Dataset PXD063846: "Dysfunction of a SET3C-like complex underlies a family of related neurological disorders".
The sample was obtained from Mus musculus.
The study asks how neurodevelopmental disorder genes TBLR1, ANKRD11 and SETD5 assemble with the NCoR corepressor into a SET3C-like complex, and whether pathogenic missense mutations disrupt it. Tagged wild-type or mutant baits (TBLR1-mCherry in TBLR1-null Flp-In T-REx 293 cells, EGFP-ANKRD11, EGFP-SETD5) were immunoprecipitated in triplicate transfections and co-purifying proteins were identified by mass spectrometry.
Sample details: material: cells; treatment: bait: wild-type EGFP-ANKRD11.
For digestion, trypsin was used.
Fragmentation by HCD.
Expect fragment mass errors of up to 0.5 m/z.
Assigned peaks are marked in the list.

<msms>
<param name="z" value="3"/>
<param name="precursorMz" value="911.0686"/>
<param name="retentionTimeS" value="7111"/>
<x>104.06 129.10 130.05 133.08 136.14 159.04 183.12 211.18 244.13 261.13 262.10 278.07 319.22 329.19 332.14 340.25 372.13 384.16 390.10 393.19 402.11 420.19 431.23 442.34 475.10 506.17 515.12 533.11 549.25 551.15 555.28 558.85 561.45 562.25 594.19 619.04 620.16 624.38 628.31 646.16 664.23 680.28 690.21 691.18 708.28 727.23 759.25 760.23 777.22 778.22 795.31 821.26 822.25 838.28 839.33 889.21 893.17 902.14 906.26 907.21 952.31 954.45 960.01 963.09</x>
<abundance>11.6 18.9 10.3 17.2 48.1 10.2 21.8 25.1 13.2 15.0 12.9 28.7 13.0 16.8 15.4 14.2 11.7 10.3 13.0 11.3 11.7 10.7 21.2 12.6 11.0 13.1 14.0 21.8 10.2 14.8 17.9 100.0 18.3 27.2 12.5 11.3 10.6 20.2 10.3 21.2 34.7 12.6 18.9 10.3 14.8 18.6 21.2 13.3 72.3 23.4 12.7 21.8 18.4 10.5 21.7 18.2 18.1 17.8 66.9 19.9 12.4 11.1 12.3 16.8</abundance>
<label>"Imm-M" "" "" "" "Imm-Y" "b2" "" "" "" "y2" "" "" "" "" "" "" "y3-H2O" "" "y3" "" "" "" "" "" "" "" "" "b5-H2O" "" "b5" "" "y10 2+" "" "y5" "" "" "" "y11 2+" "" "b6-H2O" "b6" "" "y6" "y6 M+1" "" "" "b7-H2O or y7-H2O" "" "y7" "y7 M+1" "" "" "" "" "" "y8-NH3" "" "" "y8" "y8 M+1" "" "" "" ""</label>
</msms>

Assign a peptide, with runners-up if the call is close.
#1 SAC[Carbamidomethyl]TMLLDSEVYNMPLESQGDENK - very high, 99%

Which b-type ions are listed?
b2, b5 and b6.